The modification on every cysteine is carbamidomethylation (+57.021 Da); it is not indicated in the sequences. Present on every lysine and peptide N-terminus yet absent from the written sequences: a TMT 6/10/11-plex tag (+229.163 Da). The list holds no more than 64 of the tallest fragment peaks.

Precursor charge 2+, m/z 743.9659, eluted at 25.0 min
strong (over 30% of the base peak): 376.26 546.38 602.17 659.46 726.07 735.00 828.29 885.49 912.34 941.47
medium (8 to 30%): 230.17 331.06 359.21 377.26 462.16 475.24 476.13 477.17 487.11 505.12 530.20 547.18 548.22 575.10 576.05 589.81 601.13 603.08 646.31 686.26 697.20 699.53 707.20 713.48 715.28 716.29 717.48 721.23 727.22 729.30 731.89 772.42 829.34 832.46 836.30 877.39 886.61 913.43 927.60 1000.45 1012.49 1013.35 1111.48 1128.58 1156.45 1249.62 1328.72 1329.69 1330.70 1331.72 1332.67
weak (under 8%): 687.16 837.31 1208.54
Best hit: EQDLILAVK
Estimated probability: 99%
Modifications: only the fixed ones
Chemical formula: C62[13C]8H121N13[15N]2O19
Protein: Caskin-2 (CASKIN2, Q8WXE0)
Peak assignments:
| m/z | ion |
|---|---|
| 376.26 | y1 +K |
| 475.24 | y2 +V |
| 546.38 | y3 +A |
| 659.46 | y4 +L |
| 772.42 | y5 +I |
| 885.49 | y6 +L |
| 1000.45 | y7 +D |
| 1128.58 | y8 +Q |
| 359.21 | b1 +E |
| 487.11 | b2 +Q |
| 602.17 | b3 +D |
| 715.28 | b4 +L |
| 828.29 | b5 +I |
| 941.47 | b6 +L |
| 1012.49 | b7 +A |
| 1111.48 | b8 +V |
| 697.20 | b4-H2O |
| 331.06 | a1 |
| 735.00 | parent-H2O++ |
| 377.26 | y1 M+1 |
| 476.13 | y2 M+1 |
| 547.18 | y3 M+1 |
| 603.08 | b3 M+1 |
| 716.29 | b4 M+1 |
| 829.34 | b5 M+1 |
| 886.61 | y6 M+1 |
| 1013.35 | b7 M+1 |

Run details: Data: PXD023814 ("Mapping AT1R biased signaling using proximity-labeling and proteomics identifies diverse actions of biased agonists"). Sample source (organism): Homo sapiens. Sample details: material: cells (streptavidin-enriched proximity-labeled proteins); genotype: doxycycline-inducible AT1R-APEX overexpression; extract: biotin-streptavidin enrichment; method: TMT multiplexed labeling, Orbitrap. Enzyme: trypsin. Fragmentation | CID. Fragments were measured at unit resolution, so match them within 0.5 m/z.